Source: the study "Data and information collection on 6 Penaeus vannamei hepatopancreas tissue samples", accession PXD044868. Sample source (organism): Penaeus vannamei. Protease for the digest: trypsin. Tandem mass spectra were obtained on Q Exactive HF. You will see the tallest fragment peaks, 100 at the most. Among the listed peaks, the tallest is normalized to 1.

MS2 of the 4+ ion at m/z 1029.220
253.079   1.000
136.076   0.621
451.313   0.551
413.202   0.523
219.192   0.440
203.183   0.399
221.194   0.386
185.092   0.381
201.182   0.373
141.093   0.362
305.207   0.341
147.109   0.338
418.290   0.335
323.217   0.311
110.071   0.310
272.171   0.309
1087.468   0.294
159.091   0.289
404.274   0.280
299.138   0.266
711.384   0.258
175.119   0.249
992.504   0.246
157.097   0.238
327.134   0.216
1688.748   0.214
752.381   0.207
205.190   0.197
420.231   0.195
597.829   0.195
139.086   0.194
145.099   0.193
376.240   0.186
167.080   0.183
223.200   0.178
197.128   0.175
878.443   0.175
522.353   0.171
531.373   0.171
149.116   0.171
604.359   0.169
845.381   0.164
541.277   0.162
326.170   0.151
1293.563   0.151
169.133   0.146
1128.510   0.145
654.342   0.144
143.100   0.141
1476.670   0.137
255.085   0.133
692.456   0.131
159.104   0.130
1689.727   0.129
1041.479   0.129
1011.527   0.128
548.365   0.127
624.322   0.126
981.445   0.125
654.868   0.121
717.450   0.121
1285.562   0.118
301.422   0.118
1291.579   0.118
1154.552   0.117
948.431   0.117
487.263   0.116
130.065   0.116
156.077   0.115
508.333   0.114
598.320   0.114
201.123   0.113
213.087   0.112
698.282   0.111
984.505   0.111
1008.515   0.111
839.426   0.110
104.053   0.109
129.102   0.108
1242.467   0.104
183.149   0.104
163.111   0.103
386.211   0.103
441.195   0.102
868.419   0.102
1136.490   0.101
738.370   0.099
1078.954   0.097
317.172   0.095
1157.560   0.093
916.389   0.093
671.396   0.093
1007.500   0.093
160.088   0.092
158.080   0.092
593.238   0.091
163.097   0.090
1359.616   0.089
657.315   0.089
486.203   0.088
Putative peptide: YYVC[+57.0215]VDTSGTGVLLPSIDPVEC[+57.0215]PDGQYFNDQHTNPR
Estimated confidence: 0.90
Mods: carbamidomethylation on C4 and carbamidomethylation on C22; Bond coverage: 14 of 35; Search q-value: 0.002; Protein match: Peritrophin-44-like protein (C7M84_008578, A0A423T995); Protein's organism: Penaeus vannamei
Peaks accounted for: y1 (175.119) | y2 (272.171) | y3 (386.211) | y4 (487.263) | y5 (624.322) | y6 (752.381) | y8 (981.445) | y9 (1128.510) | y10 (1291.579) | y12 (1476.670) | y14 (1688.748) | y18++ (1087.468) | y22++ (1293.563) | b2 (327.134) | y15-NH3++ (916.389) | y18-NH3++ (1078.954) | a2 (299.138) | IDP internal (326.170) | PSID internal (413.202) | DPVE internal (441.195) | PVEC[+57.0215] internal (486.203) | PVEC[+57.0215]PD internal (698.282) | immonium H (110.071) | immonium Y (136.076)